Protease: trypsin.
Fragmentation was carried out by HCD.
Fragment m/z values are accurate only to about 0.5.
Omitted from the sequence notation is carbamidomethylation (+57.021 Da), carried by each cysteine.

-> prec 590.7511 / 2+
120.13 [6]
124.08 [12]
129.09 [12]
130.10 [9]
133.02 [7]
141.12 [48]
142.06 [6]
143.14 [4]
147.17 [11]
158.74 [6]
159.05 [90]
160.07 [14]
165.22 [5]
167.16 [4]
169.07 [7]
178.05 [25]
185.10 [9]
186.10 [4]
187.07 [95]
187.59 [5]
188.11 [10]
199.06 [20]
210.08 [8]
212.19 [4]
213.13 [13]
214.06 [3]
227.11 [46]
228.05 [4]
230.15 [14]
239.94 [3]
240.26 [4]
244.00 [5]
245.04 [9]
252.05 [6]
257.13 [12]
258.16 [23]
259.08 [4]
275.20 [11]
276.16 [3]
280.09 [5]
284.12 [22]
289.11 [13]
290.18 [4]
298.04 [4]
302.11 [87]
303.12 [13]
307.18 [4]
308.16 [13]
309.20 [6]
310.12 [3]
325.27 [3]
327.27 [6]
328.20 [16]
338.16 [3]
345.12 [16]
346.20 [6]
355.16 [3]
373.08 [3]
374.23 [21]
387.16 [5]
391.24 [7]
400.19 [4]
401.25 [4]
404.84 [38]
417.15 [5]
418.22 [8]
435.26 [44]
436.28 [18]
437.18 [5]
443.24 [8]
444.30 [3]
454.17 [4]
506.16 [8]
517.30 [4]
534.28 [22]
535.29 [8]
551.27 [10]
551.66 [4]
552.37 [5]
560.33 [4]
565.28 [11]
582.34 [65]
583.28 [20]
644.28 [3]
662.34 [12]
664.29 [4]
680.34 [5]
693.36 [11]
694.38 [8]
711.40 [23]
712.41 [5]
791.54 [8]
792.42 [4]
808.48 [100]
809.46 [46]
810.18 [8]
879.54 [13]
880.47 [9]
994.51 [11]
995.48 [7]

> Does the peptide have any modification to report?
No, nothing to report.

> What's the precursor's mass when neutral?
The neutral mass is 1179.488 Da, from (m/z − 1.00728) × 2.

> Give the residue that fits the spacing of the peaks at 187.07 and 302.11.
With a residue mass of 115.03, aspartate (D) matches the gap of 115.04.

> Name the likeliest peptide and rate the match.
GEDAPEFCQK
Confidence: high
Other candidates: nothing close

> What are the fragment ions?
y1	147.17
y2	275.20
y3	435.26
y5	711.40
y6	808.48
y6++	404.84
y7	879.54
y8	994.51
b2	187.07
b3	302.11
y1-H2O	129.09
y2-H2O	257.13
y3-NH3	418.22
y4-NH3	565.28
y5-H2O	693.36
b2-H2O	169.07
b3-H2O	284.12
b4-H2O	355.16
a2	159.05
a4	345.12
immonium F	120.13
y3 iso1	436.28
y5 iso1	712.41
y6 iso1	809.46
y7 iso1	880.47
y8 iso1	995.48